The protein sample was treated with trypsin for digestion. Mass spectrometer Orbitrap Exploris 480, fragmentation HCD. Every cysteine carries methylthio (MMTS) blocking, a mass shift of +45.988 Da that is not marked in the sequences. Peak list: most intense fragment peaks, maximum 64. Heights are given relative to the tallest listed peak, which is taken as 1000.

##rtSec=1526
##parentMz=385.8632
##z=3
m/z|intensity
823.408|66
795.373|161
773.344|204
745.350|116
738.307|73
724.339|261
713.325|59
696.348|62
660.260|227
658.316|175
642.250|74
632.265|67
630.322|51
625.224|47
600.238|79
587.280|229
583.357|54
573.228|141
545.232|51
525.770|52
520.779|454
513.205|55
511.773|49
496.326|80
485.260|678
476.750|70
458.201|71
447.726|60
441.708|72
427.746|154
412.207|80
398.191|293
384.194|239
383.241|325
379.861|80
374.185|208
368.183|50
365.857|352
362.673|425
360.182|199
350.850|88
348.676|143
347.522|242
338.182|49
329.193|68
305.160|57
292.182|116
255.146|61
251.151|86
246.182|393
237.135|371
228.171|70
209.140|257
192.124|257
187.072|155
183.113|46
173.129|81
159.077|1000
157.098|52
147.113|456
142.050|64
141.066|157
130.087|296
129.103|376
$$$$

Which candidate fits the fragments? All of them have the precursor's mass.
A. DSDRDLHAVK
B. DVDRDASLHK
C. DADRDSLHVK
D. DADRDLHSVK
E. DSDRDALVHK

C
Matched b and y ions by option: 3 for A, 2 for B, 15 for C, 10 for D and 7 for E.

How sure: 99%
Ions assigned: y1-H2O+ (129.103) | y1-NH3+ (130.087) | y1+ (147.113) | a2+ (159.077) | b2+ (187.072) | y3++ (192.124) | internal HV-CO (209.140) | y2-H2O+ (228.171) | internal HV (237.135) | y2+ (246.182) | internal LH (251.151) | y5++ (292.182) | internal SLH (338.182) | y9+++ (347.522) | p-H2O+++ (379.861) | y3+ (383.241) | y7++ (427.746) | b4+ (458.201) | y8-NH3++ (476.750) | y8++ (485.260) | y4+ (496.326) | y9-H2O++ (511.773) | y9++ (520.779) | a5+ (545.232) | b5+ (573.228) | y5+ (583.357) | a6+ (632.265) | b6-H2O+ (642.250) | b6+ (660.260) | a7+ (745.350) | b7+ (773.344)